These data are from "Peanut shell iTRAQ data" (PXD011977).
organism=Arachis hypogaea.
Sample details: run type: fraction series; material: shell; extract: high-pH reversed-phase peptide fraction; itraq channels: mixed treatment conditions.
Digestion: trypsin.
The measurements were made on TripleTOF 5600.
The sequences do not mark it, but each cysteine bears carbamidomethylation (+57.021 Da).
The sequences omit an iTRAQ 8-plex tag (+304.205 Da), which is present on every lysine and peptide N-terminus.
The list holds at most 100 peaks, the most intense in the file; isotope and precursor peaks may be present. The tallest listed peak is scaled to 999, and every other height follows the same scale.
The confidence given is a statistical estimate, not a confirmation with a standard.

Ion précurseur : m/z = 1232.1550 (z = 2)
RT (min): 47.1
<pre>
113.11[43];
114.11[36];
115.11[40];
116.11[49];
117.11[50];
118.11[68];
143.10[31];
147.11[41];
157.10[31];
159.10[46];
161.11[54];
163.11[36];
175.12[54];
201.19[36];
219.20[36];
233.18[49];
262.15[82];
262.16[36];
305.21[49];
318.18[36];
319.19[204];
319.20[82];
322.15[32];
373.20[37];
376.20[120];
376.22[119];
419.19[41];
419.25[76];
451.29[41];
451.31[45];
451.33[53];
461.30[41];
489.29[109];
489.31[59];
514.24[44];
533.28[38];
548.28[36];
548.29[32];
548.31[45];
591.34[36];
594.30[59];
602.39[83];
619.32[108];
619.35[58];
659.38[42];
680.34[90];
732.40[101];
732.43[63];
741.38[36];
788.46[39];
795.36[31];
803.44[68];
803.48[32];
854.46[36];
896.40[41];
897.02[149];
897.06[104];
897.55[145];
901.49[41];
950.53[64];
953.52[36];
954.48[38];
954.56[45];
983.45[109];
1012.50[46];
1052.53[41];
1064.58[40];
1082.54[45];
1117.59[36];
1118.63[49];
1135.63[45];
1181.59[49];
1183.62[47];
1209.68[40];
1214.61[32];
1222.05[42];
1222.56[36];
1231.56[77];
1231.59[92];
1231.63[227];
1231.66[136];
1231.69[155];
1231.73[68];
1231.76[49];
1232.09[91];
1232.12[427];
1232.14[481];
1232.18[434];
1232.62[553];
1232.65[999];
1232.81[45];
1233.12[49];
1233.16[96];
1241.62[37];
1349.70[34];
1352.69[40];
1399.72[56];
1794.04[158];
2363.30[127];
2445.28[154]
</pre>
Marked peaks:
ion	m/z
y1	175.12
y6	659.38
y8	901.49
y9	1064.58
y10	1135.63
b1	419.25
b2	548.29
b3	619.35
b6	950.53
b10	1399.72
y10-H2O	1117.59
a3	591.34
parent^2	1232.14
intact tag	305.21
reporter ion	113.11
reporter ion	114.11
reporter ion	115.11
reporter ion	116.11
reporter ion	117.11
reporter ion	118.11
parent^2 isotope	1232.65
Matches:
- NEAIAFYQSAYIENVTGLR, probability 0.90
Modified residues: only the fixed ones | Molecular formula: C104[13C]7H171N28[15N]O34 | Calculated mass: 2462.2748 Da | Mass error: +8.4 ppm | Share of listed intensity explained: 27% | Bond coverage: 9 of 18 | Neutral mass: 2462.295 Da